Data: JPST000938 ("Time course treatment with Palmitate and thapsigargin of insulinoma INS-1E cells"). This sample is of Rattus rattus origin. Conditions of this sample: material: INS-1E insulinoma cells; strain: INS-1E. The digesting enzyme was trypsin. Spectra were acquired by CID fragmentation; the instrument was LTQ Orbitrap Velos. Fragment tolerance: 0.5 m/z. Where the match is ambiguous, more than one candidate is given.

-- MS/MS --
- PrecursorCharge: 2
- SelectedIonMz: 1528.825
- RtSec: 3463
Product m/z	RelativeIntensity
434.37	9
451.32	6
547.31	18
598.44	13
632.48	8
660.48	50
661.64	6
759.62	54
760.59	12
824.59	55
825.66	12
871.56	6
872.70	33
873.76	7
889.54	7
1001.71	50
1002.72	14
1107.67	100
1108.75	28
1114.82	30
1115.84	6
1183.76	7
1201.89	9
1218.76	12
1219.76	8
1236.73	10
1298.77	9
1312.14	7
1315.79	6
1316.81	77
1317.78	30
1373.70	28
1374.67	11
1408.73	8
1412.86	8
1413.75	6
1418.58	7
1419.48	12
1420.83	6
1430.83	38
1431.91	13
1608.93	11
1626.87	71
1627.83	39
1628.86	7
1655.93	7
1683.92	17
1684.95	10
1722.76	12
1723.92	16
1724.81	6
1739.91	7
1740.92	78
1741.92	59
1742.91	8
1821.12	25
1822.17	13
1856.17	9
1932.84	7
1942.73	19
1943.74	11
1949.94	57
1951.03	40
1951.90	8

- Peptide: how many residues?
  The peptide has 22 residues.

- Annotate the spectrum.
  y7 1107.67
y13 1740.92
b9 1316.81
y12 1626.87
y13 13C 1741.92
b15 1949.94
y4 824.59
b4 759.62
b6 1001.71
b3 660.48
b15 13C 1951.03
y12 13C 1627.83
b10 1430.83
b5 872.70
b9 13C 1317.78
b7 1114.82
y7 13C 1108.75
y9 1373.70
b14 1821.12
y15 1942.73
b2 547.31
b13 1683.92
y13-NH3 1723.92
b6 13C 1002.72
y2 598.44
b10 13C 1431.91
b14 13C 1822.17
y8-H2O 1218.76
y4 13C 825.66
b4 13C 760.59
y9 13C 1374.67
y12-H2O 1608.93
y15 13C 1943.74
y8 1236.73
b13 13C 1684.95
b1 434.37
y14 1856.17
b9-H2O 1298.77
b8 1201.89
b10-H2O 1412.86
a3 632.48
a13 1655.93
b5 13C 873.76
b8-H2O 1183.76
y21++ 1312.14
b3 13C 661.64
y13-NH3 13C 1724.81
b7 13C 1115.84
y1 451.32

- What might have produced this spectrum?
  1. (+304.21)-ELLVIELSDNPGVHEPGEPEFK(+304.21): 0.99

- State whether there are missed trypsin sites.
  Zero missed sites.

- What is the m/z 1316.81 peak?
  At m/z 1316.81: b9, corresponding to the first 9 residues (ELLVIELSD), charge 1+.

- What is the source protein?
  Carboxypeptidase E (Cpe, P15087, Rattus norvegicus), residues 87 to 108.

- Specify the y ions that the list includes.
  y1, y2, y4, y7, y8, y9, y12, y13, y14, y15 and y21.